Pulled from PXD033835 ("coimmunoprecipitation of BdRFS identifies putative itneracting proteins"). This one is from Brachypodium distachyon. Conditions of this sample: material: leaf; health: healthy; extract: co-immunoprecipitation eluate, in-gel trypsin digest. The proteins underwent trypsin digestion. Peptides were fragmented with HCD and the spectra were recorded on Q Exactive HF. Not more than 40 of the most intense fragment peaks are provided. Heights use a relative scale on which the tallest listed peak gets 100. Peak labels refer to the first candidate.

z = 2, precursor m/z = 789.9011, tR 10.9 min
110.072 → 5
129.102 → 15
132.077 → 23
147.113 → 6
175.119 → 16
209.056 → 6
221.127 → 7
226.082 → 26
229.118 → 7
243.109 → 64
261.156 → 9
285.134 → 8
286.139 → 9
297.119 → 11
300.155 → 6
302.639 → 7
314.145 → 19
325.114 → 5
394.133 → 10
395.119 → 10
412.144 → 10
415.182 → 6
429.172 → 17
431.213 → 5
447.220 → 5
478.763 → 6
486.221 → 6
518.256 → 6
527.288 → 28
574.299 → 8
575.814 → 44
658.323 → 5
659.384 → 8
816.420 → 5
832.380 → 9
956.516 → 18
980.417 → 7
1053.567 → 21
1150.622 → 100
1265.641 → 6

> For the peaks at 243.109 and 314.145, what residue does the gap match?
For a gap of 71.036, the match is alanine (A), with residue mass 71.037.

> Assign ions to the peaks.
175.12 y1 | 659.38 y6 | 956.52 y9 | 478.76 y9++ | 1053.57 y10 | 527.29 y10++ | 1150.62 y11 | 575.81 y11++ | 1265.64 y12 | 243.11 b2 | 314.15 b3 | 429.17 b4 | 226.08 b2-NH3 | 297.12 b3-NH3 | 412.14 b4-NH3 | 300.16 internal-EGL

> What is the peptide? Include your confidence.
NQADPPPAEGLSVQR
How sure: 99%

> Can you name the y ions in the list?
y1, y6, y9, y10, y11 and y12.

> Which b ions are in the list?
b2, b3 and b4.

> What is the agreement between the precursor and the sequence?
The error is +5.0 ppm relative to the theoretical m/z of 789.8972.